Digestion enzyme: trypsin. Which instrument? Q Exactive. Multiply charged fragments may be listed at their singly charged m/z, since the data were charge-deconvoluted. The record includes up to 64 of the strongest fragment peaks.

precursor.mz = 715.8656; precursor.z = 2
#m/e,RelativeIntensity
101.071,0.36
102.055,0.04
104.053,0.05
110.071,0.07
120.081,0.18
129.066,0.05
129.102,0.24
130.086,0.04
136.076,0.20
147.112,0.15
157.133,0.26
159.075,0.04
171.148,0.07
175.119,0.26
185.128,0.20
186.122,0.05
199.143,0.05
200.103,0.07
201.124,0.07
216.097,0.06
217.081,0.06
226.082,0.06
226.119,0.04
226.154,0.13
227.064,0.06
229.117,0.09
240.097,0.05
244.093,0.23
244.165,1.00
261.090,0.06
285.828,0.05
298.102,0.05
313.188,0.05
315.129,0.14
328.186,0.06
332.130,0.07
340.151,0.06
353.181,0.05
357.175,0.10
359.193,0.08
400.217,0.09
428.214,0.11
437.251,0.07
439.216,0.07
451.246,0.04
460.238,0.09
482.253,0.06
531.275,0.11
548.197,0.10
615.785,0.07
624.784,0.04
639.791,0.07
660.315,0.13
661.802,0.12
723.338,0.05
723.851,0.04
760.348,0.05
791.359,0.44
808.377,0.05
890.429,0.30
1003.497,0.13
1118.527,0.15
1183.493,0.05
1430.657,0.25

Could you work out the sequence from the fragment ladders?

The precursor ion at m/z 715.8656 carries charge 2+, so its neutral mass is 1429.717 Da.

y ladder, read from the C-terminal end, beginning with water plus a proton (19.018):
y1 147.112: +128.094 = K
y2 244.165: +97.053 = P
y3 359.193: +115.028 = D
y4 460.238: +101.045 = T
y5 531.275: +71.037 = A
y6 660.315: +129.040 = E
y7 791.359: +131.044 = M
y8 890.429: +99.070 = V
y9 1003.497: +113.068 = L/I
y10 1118.527: +115.030 = D
From the last y ion to the whole peptide (MH+): 312.20 = possibly R + R

b series (read from the N-terminus; start 1.007, a proton):
b2 185.128: +184.121 = possibly A + L/I (order not shown)
b3 313.188: +128.060 = Q
b4 428.214: +115.026 = D

Sequence with mass gaps: (184.121 Da)QDLVMEATDPK. Leu and Ile weigh the same, so both are written L.

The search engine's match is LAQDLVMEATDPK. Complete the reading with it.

184.121: LA, 184.121 by calculation
Its calculated mass is 1429.712 Da, and the precursor gives 1429.717.

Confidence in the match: 99%
Labelled peaks: {"244.165": "y2", "791.359": "y7", "101.071": "immonium Q", "890.429": "y8", "157.133": "a2", "129.102": "y1-H2O", "244.093": "int QD", "185.128": "b2", "147.112": "y1", "1118.527": "y10", "315.129": "int AQD", "660.315": "y6", "226.154": "y2-H2O", "1003.497": "y9", "531.275": "y5", "428.214": "b4", "357.175": "int QDL", "229.117": "int DL", "400.217": "a4", "460.238": "y4", "359.193": "y3", "200.103": "int AQ", "201.124": "int DL-CO", "332.130": "int MEA", "328.186": "int DLV", "217.081": "int TD", "261.090": "int ME", "216.097": "int QD-CO", "313.188": "b3", "104.053": "immonium M", "102.055": "immonium E", "130.086": "y1-NH3"}